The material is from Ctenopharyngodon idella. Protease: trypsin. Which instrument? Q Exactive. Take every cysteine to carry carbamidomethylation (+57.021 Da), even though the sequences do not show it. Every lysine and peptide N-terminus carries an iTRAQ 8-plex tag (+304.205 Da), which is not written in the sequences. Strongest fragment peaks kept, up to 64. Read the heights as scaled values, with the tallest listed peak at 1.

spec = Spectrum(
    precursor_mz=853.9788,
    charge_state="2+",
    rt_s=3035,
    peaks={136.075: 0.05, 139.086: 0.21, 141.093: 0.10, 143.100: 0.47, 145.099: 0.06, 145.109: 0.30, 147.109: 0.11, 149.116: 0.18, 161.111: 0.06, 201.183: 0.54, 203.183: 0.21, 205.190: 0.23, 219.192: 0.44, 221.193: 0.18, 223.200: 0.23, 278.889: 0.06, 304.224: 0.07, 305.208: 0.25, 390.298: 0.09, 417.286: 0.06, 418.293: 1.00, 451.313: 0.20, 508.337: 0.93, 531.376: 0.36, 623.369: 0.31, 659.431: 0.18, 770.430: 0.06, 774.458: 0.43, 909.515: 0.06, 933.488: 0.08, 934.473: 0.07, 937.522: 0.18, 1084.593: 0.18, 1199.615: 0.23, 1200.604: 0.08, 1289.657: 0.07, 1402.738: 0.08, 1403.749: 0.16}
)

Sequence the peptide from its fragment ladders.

Charge 2+ and m/z 853.9788 put the neutral mass of the precursor at 1705.943 Da.

Stepping through the y ions from the C-terminus, beginning from water plus a proton (19.018):
y1 451.313: +432.295 = K(+304.21)
y2 508.337: +57.024 = G
y3 623.369: +115.032 = possibly D
y4 770.430: +147.061 = F
y5 933.488: +163.058 = Y
y? 1289.657: +356.169 = unidentified residues
MH+ exceeds the last y ion by 417.29, corresponding to L/I with the terminal +304.21

b series, read from the N-terminus, beginning at a proton (1.007):
b1 418.293: +417.286 = L/I with the terminal +304.21
b2 531.376: +113.083 = L/I
b3 659.431: +128.055 = Q
b4 774.458: +115.027 = D
b5 937.522: +163.064 = Y
b6 1084.593: +147.071 = F
b7 1199.615: +115.022 = possibly D
The last b ion falls 489.32 short of MH+ minus water, which corresponds to a gap consistent with G + K(+304.21)

The steps fix LLQDYF[gap 115.022]GK, where a mass stands for residues that they leave open. Leu and Ile weigh the same, so both are written L.

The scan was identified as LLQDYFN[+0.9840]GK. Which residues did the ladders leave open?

N[+0.9840] accounts for the 115.022 gap (calc. 115.027).
Peptide mass: 1705.950 Da (calculated).

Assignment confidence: high
Fragment annotation:
b1 418.29
y2 508.34
b4 774.46
b2 531.38
y3 623.37
intact tag 305.21
b7 1199.62
y1 451.31
b6 1084.59
b5 937.52
b3 659.43
a1 390.30
y5 933.49
y8 1289.66
y4 770.43
Y immonium 136.08